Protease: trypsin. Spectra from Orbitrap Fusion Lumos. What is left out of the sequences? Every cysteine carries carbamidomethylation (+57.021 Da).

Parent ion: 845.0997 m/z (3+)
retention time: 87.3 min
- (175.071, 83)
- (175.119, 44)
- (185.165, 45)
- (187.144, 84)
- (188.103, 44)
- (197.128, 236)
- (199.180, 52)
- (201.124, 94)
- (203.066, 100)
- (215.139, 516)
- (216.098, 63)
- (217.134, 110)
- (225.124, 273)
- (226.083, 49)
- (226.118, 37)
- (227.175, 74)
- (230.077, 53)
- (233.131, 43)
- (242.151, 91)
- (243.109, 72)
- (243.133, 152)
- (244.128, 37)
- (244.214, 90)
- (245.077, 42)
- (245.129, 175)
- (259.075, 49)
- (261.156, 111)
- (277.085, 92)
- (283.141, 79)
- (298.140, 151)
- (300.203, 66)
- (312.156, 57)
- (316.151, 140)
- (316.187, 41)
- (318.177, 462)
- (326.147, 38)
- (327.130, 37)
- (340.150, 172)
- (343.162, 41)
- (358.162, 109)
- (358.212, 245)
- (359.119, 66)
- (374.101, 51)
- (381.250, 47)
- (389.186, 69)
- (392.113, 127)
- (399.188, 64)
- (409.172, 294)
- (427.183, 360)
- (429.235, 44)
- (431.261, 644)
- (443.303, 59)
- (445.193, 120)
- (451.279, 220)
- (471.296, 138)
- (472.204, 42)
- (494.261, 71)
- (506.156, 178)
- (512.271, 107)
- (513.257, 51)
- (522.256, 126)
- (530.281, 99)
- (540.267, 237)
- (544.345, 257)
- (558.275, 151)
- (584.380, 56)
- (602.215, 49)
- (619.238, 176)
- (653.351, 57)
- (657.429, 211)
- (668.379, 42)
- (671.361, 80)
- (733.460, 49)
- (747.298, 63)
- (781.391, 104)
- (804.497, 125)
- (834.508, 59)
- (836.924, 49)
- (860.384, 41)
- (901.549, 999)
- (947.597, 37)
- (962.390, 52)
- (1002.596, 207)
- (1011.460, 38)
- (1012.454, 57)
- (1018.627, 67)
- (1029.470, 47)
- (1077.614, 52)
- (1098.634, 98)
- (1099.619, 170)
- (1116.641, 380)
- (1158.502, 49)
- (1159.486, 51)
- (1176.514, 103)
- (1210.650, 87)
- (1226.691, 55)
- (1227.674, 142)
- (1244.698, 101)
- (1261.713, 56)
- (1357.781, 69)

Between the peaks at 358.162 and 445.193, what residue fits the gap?
Gap: 87.031 | Match: serine (S) | Residue mass: 87.032

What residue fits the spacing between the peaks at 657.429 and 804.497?
The interval measures 147.068 and matches phenylalanine (F), residue mass 147.068.

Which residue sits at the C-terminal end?
That is lysine (K).

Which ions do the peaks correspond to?
175.071: int. DS-CO
188.103: int. NT-CO
199.180: int. LL-CO
201.124: int. SL
203.066: int. DS
215.139: a2
216.098: int. NT
217.134: int. PF-CO
225.124: b2-H2O
227.175: int. LL
230.077: int. ND
242.151: int. LQ
243.109: int. QN
243.133: b2
244.128: y2-NH3
245.077: int. DE
245.129: int. PF
259.075: int. EM[Oxidation]-H2O
261.156: y2
277.085: int. EM[Oxidation]
298.140: int. LDS-H2O
316.151: int. LDS
318.177: y3
340.150: b3-H2O
343.162: int. LND
358.162: b3
358.212: int. PFL
359.119: int. NDE
374.101: int. DEM[Oxidation]-H2O
389.186: int. M[Oxidation]LQ
392.113: int. DEM[Oxidation]
427.183: b4-H2O
429.235: int. LDSL
431.261: y4
445.193: b4
451.279: y8++
471.296: int. PFLI
472.204: int. LNDE
506.156: int. NDEM[Oxidation]
530.281: a5
540.267: b5-H2O
544.345: y5
558.275: b5
584.380: int. PFLIL
653.351: b6-H2O
657.429: y6
671.361: b6
804.497: y7
901.549: y8
1002.596: y9
1011.460: b9-H2O
1012.454: b9-NH3
1029.470: b9
1098.634: y10-H2O
1099.619: y10-NH3
1116.641: y10
1158.502: b10-H2O
1159.486: b10-NH3
1176.514: b10
1226.691: y11-H2O
1227.674: y11-NH3
1244.698: y11
1357.781: y12

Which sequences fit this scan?
ELDSLLNDEM[Oxidation]LQNTPFLILGNK
ID confidence: almost certain, 99%

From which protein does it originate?
GTP-binding protein (EHI_031410, C4M4L8), residues 109 to 130; it is shared, with other genes numbering 1.

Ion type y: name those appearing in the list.
y2, y3, y4, y5, y6, y7, y8, y9, y10, y11 and y12.

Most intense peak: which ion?
m/z 901.549 represents y8, namely the last 8 residues (PFLILGNK), charge 1+.